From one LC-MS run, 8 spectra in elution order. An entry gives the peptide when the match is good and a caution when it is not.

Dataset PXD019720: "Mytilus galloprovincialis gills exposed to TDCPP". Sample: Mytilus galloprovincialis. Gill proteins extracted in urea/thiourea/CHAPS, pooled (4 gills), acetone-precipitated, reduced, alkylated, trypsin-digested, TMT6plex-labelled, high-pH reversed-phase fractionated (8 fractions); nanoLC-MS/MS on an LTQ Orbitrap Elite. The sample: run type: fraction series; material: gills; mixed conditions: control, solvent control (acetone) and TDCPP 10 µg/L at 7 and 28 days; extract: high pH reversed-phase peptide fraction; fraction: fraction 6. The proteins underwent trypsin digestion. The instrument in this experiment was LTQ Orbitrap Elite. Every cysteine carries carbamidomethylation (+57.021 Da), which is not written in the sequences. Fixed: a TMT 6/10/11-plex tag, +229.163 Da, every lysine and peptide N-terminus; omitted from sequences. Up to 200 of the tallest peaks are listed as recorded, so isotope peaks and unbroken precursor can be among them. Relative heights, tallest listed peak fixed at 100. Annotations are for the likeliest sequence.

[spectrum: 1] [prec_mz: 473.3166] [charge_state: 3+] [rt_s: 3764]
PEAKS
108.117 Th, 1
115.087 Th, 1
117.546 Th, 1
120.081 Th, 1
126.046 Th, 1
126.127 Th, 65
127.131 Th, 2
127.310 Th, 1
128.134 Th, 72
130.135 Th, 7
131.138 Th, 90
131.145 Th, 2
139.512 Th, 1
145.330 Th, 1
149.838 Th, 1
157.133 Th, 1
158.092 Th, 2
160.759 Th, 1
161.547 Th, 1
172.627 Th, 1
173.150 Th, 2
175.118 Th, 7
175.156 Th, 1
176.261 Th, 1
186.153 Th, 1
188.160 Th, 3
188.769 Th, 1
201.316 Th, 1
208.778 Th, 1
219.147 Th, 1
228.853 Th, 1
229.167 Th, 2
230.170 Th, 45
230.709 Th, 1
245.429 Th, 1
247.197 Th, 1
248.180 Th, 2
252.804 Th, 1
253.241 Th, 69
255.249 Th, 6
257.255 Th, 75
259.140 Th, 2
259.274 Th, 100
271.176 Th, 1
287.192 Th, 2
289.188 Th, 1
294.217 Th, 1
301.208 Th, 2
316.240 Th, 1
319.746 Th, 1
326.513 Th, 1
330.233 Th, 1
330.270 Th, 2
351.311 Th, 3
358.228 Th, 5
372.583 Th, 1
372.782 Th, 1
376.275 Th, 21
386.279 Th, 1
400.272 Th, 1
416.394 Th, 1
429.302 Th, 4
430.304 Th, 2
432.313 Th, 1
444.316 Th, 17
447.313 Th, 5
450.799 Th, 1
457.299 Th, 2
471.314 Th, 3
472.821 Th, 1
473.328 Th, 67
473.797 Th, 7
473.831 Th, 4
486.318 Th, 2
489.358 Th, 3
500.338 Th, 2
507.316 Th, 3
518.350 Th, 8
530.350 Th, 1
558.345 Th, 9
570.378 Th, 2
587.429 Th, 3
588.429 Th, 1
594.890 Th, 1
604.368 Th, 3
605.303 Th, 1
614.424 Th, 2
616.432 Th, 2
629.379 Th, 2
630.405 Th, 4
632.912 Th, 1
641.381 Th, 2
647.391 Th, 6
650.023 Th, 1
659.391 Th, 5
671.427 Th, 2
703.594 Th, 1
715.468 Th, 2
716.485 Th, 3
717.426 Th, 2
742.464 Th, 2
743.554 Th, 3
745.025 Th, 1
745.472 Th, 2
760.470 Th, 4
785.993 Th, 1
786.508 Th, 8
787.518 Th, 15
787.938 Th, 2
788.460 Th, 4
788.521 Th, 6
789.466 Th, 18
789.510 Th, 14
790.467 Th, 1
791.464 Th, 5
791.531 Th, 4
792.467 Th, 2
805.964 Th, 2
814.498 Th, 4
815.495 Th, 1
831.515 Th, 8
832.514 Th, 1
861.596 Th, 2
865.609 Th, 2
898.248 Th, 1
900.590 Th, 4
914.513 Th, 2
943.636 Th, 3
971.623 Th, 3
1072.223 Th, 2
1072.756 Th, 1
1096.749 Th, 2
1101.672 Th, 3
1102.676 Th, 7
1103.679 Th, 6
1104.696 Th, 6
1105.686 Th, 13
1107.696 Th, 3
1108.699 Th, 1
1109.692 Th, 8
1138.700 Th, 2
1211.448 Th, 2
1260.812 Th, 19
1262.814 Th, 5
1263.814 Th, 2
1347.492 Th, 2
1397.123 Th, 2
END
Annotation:
- y1, 376.275
- y2, 447.313
- y3, 518.350
- y4, 647.391
- y5, 760.470
- y6, 831.515
- b1, 587.429
- b1++, 294.217
- b3++, 386.279
- b4, 900.590
- b4++, 450.799
- b5, 971.623
- b5++, 486.318
- y2-H2O, 429.302
- y3-H2O, 500.338
- y4-H2O, 629.379
- y5-H2O, 742.464
- a3, 743.554
- a5, 943.636
- whole tag, 230.170
- reporter, 126.127
- reporter, 127.131
- reporter, 128.134
- reporter, 130.135
- reporter, 131.138
- reporter, 131.145
- y2-H2O M+1, 430.304
- b1 M+1, 588.429
- y6 M+1, 832.514
Likeliest peptide: KALEAAK (weak, 45%); KAIEAAK (weak, 45%)
These differ only by I and L, which have the same mass.

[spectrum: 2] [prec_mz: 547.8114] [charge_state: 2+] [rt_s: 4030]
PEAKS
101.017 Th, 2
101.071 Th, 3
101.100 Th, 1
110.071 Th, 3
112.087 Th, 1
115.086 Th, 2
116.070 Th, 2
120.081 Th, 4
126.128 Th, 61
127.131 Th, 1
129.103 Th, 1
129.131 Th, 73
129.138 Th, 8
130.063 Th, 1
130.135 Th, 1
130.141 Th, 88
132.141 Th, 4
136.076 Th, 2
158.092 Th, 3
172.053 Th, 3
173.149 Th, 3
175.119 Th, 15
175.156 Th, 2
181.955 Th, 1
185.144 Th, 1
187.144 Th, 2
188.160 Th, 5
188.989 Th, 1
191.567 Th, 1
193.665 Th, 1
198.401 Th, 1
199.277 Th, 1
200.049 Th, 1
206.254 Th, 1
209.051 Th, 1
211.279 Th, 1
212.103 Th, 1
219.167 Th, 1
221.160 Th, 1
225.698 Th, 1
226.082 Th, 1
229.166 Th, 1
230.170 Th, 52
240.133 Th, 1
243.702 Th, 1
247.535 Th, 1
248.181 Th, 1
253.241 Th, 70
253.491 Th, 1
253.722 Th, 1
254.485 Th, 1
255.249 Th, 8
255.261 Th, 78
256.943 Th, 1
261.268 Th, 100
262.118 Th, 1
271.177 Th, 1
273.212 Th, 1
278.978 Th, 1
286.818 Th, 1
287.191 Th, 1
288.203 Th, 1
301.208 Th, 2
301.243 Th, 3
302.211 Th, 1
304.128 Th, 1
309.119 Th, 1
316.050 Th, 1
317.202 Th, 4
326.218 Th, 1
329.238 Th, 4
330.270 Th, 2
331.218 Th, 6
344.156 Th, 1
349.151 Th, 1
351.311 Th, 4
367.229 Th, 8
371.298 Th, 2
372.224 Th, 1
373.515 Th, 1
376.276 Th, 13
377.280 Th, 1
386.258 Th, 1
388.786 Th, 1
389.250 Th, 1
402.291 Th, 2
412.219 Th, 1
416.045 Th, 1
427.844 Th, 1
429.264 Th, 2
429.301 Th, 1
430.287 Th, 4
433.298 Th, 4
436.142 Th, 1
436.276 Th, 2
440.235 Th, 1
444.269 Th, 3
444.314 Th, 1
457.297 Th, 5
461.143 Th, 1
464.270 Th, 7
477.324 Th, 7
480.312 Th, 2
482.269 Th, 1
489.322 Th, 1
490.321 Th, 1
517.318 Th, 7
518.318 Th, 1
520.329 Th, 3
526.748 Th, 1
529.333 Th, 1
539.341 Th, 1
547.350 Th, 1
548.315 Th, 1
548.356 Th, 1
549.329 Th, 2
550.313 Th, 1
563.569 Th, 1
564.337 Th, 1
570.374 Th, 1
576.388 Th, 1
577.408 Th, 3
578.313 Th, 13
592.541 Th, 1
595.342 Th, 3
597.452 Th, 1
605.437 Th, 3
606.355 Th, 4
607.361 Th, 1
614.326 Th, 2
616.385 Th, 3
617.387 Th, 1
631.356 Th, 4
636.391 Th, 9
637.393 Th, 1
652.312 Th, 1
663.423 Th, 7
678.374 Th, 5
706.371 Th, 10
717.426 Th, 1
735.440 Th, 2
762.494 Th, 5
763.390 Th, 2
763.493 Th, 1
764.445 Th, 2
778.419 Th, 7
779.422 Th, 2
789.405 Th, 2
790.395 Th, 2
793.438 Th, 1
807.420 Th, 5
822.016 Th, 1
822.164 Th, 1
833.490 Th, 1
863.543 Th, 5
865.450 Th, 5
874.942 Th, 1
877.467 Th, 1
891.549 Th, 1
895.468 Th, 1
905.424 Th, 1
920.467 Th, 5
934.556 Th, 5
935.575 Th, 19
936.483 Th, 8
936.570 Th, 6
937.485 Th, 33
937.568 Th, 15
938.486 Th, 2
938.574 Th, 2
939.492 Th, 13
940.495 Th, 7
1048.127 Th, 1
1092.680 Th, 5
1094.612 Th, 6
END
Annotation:
- y1, 175.119
- y2, 288.203
- y3, 389.250
- y5, 631.356
- y6, 778.419
- b1, 317.202
- b2, 464.270
- b3, 578.313
- b4, 706.371
- b5, 807.420
- y1-NH3, 158.092
- y2-NH3, 271.177
- y3-NH3, 372.224
- y5-NH3, 614.326
- b5-H2O, 789.405
- b5-NH3, 790.395
- a2, 436.276
- a3, 550.313
- a4, 678.374
- a5, 779.422
- precursor, 1094.612
- immonium Q, 101.071
- immonium R-NH3, 112.087
- immonium F, 120.081
- whole tag, 230.170
- reporter, 126.128
- reporter, 127.131
- reporter, 129.131
- reporter, 129.138
- reporter, 130.135
- reporter, 130.141
Likeliest peptide: SFNQTLR (strong, 90%)
Modified residues: only the fixed ones | Formula: C45[13C]4H80N13[15N]O14

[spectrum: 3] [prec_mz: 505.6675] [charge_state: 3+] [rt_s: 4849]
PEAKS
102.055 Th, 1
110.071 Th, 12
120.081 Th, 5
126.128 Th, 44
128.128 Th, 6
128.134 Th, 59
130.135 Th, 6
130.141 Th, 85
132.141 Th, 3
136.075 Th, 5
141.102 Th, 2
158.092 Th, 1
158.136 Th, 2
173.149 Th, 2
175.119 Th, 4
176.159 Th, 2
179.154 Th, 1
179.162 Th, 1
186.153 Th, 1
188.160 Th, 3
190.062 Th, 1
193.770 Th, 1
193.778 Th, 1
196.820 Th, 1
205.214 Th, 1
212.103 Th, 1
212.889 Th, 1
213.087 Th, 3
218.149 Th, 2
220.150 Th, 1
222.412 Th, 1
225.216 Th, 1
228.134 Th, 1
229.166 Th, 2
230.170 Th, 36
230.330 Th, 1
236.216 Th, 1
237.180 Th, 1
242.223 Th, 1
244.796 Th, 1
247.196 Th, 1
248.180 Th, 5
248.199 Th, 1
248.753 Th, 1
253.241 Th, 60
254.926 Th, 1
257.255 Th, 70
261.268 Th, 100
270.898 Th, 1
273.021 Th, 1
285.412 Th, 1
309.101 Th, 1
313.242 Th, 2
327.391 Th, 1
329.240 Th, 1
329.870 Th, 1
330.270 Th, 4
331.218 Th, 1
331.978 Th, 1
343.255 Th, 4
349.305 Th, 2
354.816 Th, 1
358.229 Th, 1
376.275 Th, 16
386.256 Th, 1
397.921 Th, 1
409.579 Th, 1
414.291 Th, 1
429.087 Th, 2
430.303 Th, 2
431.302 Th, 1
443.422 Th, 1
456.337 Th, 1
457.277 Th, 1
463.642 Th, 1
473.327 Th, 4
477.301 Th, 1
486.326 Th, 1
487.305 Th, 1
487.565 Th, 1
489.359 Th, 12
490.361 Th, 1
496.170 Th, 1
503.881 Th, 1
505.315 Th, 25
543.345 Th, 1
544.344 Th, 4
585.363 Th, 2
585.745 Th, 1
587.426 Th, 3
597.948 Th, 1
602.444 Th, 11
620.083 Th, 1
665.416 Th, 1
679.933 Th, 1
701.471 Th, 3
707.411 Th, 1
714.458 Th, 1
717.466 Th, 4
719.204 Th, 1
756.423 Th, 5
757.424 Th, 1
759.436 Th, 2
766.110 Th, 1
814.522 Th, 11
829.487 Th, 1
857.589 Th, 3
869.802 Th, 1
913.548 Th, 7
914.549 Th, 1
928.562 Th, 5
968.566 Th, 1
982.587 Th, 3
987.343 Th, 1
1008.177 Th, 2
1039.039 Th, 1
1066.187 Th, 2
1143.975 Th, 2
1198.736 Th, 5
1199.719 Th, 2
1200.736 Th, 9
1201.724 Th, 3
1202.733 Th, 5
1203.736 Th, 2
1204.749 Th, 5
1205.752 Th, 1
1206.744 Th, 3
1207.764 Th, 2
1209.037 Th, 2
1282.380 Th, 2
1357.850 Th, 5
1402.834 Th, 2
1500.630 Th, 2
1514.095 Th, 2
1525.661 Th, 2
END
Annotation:
- y1, 376.275
- y2, 489.359
- y3, 602.444
- y4, 717.466
- y5, 814.522
- y6, 928.562
- b1, 587.426
- b2, 701.471
- b4, 913.548
- b4++, 457.277
- whole tag, 230.170
- reporter, 126.128
- reporter, 128.128
- reporter, 128.134
- reporter, 130.135
- reporter, 130.141
- y2 M+1, 490.361
- b4 M+1, 914.549
Likeliest peptide: KNPDILK (very weak, 30%); KNPDLIK (very weak, 30%); KNPDLLK (very weak, 30%)
These differ only by I and L, which have the same mass.

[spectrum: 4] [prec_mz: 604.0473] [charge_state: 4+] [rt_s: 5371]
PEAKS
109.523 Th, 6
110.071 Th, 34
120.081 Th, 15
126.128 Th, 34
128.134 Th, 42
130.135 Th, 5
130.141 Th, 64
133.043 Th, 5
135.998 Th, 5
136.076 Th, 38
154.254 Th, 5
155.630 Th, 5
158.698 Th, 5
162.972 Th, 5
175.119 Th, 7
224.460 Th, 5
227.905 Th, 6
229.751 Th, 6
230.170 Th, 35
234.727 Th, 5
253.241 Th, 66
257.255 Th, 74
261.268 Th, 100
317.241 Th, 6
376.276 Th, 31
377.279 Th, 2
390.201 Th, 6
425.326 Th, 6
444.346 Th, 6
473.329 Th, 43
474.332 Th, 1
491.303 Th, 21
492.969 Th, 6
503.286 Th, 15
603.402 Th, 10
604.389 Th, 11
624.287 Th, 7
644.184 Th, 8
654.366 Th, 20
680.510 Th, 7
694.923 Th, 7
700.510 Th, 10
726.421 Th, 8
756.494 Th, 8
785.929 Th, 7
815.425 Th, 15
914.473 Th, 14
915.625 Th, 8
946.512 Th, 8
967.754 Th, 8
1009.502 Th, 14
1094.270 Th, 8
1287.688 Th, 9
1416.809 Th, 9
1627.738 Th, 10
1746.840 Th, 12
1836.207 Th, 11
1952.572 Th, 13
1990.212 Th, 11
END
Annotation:
- y1, 376.276
- y2, 491.303
- y3, 654.366
- b1, 390.201
- b2, 503.286
- b5, 815.425
- b7, 1009.502
- immonium H, 110.071
- immonium F, 120.081
- immonium C(cam), 133.043
- immonium Y, 136.076
- whole tag, 230.170
- reporter, 126.128
- reporter, 128.134
- reporter, 130.135
- reporter, 130.141
- y1 M+1, 377.279
Likeliest peptide: CLPSQHGHYFDSTYDK (strong, 90%)
Modified residues: only the fixed ones | Formula: C102[13C]8H159N25[15N]2O32S

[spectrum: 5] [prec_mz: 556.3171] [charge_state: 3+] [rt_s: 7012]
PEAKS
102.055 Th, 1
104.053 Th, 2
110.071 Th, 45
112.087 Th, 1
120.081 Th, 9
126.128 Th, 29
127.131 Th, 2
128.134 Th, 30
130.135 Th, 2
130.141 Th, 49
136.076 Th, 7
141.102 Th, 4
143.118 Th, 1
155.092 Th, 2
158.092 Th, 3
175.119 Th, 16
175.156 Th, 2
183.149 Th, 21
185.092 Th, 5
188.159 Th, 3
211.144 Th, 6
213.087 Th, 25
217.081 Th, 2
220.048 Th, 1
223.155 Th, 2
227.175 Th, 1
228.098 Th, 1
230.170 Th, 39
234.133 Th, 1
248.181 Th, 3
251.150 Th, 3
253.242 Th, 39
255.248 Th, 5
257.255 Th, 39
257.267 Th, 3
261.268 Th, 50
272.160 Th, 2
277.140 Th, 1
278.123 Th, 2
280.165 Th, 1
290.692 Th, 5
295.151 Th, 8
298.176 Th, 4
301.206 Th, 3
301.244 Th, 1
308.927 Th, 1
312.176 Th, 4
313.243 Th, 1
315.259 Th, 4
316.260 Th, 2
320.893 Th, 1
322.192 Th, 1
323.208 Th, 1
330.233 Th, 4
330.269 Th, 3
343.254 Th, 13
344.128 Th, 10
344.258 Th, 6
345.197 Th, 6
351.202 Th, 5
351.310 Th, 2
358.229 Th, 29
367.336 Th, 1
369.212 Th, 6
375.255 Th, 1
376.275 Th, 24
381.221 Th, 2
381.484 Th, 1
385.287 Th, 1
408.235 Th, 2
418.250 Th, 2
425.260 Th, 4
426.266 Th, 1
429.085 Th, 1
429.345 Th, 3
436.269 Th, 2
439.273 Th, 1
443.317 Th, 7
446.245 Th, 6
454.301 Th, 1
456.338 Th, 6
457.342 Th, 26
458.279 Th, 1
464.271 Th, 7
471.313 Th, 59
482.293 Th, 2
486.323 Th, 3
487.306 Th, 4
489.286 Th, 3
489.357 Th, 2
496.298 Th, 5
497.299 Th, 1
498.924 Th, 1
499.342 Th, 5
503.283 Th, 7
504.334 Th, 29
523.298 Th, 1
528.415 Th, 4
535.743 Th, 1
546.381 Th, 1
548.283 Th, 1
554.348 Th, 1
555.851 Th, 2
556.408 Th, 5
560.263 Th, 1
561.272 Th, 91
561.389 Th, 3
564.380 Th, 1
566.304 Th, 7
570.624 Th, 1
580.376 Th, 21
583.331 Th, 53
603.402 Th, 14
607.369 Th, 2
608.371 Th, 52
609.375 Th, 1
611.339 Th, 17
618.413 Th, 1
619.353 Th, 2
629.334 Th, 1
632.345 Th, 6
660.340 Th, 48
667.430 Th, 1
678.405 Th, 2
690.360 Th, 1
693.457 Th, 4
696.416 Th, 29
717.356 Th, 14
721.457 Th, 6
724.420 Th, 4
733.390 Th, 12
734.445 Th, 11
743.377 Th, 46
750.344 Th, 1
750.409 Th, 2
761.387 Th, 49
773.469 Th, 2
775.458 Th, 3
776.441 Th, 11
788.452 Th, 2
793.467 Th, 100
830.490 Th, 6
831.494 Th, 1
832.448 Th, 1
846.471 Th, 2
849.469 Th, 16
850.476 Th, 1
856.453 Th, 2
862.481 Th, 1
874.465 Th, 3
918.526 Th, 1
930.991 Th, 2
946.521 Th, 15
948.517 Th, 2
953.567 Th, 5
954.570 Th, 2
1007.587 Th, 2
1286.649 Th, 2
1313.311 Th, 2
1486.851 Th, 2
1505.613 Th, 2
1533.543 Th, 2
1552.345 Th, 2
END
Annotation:
- y1, 175.119
- y2, 312.176
- y3, 425.260
- y4, 496.298
- y5, 583.331
- y6, 696.416
- y7, 793.467
- b1, 345.197
- b2, 446.245
- b3, 561.272
- b4, 660.340
- b5, 761.387
- b6, 874.465
- y1-NH3, 158.092
- y2-NH3, 295.151
- y3-NH3, 408.235
- y5-NH3, 566.304
- y6-H2O, 678.405
- y7-H2O, 775.458
- y7-NH3, 776.441
- b5-H2O, 743.377
- b6-H2O, 856.453
- a2, 418.250
- a4, 632.345
- a5, 733.390
- a6, 846.471
- int IP-CO, 183.149
- int IP, 211.144
- int TD, 217.081
- int LH-CO, 223.155
- int LH, 251.150
- int ISA, 272.160
- int PIS-H2O, 280.165
- int PIS, 298.176
- int PISA, 369.212
- int PISALH, 619.353
- immonium H, 110.071
- immonium R-NH3, 112.087
- whole tag, 230.170
- reporter, 126.128
- reporter, 127.131
- reporter, 128.134
- reporter, 130.135
- reporter, 130.141
- y3 M+1, 426.266
- y4 M+1, 497.299
Likeliest peptide: DTDVTIPISALHR (very strong, 99%)
Modified residues: only the fixed ones | Formula: C70[13C]4H124N19[15N]O23

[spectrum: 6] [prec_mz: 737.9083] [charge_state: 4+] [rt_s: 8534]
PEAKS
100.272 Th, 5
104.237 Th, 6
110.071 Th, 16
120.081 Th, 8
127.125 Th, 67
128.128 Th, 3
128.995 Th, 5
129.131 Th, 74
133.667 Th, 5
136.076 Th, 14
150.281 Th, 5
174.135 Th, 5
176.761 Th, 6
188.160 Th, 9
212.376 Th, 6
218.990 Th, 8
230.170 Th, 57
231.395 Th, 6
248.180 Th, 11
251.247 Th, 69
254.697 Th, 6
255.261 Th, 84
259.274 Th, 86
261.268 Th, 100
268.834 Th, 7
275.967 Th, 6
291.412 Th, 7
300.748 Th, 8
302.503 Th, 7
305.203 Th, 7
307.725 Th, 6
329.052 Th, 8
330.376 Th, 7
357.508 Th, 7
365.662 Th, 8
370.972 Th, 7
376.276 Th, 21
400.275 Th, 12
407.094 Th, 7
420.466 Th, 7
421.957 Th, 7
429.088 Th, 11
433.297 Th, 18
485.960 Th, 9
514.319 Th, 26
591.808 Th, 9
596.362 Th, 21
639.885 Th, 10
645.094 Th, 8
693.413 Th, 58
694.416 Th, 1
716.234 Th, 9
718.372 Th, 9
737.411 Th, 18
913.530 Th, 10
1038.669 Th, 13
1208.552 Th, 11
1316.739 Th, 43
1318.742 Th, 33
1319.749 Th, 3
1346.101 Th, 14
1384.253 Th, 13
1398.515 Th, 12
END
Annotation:
- y1, 376.276
- y2, 433.297
- y3, 596.362
- y4, 693.413
- b2, 400.275
- b3, 514.319
- immonium Y, 136.076
- whole tag, 230.170
- reporter, 127.125
- reporter, 128.128
- reporter, 129.131
- y4 M+1, 694.416
Likeliest peptide: GLNPNTTDKDLINLCQPYGK (strong, 90%)
Modified residues: only the fixed ones | Formula: C121[13C]12H217N30[15N]3O39S

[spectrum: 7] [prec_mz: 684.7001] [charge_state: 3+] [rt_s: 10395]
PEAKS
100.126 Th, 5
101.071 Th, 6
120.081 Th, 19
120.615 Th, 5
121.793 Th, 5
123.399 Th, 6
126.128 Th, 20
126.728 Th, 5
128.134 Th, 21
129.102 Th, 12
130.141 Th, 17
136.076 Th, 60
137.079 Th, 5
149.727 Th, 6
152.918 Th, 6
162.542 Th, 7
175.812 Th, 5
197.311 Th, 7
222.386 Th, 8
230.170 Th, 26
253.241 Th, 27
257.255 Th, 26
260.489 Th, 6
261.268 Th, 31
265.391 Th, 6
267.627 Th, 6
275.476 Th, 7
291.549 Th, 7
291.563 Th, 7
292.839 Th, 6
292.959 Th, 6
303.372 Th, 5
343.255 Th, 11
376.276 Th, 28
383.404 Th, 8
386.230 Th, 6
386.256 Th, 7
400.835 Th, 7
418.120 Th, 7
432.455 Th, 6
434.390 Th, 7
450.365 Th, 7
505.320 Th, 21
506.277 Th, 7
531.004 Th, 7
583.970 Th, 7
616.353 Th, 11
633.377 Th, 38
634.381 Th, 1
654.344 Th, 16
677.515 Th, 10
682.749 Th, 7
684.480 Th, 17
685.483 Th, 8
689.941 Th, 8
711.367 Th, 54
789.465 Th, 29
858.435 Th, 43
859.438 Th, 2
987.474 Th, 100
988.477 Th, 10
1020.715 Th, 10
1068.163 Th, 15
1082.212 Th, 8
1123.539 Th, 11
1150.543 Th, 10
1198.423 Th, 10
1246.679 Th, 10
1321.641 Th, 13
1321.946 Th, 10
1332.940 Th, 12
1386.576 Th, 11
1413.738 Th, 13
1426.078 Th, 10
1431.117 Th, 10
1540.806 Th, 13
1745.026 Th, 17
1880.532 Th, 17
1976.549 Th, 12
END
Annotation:
- y1, 376.276
- y2, 505.320
- y3, 633.377
- y5, 789.465
- b3, 654.344
- b4, 711.367
- b5, 858.435
- b6, 987.474
- b7, 1150.543
- y3-NH3, 616.353
- y5-H2O++, 386.230
- immonium Q, 101.071
- immonium F, 120.081
- immonium Y, 136.076
- whole tag, 230.170
- reporter, 126.128
- reporter, 128.134
- reporter, 130.141
- immonium Y M+1, 137.079
- y3 M+1, 634.381
- b5 M+1, 859.438
- b6 M+1, 988.477
Likeliest peptide: FNYGFEYLGVQEK (very strong, 99%)
Modified residues: only the fixed ones | Formula: C92[13C]8H144N18[15N]2O26

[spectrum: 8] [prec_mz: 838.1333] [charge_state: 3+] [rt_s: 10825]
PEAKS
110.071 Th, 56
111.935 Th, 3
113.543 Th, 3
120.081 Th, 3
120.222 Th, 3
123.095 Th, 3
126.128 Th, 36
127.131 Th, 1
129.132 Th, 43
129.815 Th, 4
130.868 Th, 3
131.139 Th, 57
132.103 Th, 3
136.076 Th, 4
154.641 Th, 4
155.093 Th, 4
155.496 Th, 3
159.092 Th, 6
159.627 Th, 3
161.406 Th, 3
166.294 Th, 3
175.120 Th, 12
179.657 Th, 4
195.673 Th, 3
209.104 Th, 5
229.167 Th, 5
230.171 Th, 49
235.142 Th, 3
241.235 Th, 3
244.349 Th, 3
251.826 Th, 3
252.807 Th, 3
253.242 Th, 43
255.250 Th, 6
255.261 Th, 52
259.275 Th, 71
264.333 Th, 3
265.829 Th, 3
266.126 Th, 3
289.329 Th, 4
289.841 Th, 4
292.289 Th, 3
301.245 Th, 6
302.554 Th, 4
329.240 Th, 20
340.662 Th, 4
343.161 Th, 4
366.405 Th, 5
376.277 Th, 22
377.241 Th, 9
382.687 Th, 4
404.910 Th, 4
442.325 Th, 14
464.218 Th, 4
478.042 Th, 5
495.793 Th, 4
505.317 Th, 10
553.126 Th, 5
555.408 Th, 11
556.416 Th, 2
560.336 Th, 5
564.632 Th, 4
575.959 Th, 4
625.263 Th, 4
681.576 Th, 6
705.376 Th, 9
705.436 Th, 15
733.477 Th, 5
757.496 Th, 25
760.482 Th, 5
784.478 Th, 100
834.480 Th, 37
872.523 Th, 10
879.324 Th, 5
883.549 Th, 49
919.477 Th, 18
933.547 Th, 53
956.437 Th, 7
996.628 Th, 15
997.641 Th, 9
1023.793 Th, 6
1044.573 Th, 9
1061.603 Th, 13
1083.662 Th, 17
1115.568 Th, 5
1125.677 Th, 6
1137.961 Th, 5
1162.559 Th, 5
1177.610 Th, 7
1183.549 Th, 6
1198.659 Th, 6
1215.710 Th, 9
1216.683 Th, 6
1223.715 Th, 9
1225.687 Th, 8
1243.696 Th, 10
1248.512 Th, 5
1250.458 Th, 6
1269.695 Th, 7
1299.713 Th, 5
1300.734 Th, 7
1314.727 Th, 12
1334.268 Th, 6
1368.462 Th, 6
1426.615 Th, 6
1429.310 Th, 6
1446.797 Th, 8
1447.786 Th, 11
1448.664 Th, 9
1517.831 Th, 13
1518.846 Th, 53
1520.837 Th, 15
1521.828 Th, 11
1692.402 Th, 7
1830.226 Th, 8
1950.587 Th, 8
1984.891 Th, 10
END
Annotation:
- y1, 376.277
- y2, 505.317
- y4, 705.436
- y5, 834.480
- y6, 933.547
- y7, 1061.603
- y8, 1198.659
- y9, 1269.695
- b1, 329.240
- b2, 442.325
- b3, 555.408
- b5, 784.478
- b6, 883.549
- b7, 996.628
- b8, 1083.662
- b9, 1243.696
- b10, 1314.727
- y7-NH3, 1044.573
- b9-H2O, 1225.687
- a1, 301.245
- int AH, 209.104
- int HQ, 266.126
- int LND, 343.161
- immonium H, 110.071
- whole tag, 230.171
- reporter, 126.128
- reporter, 127.131
- reporter, 129.132
- reporter, 131.139
- b3 M+1, 556.416
Likeliest peptide: VILNDVISCAHQVESLEK (very strong, 99%)
Modified residues: only the fixed ones | Formula: C104[13C]8H188N26[15N]2O34S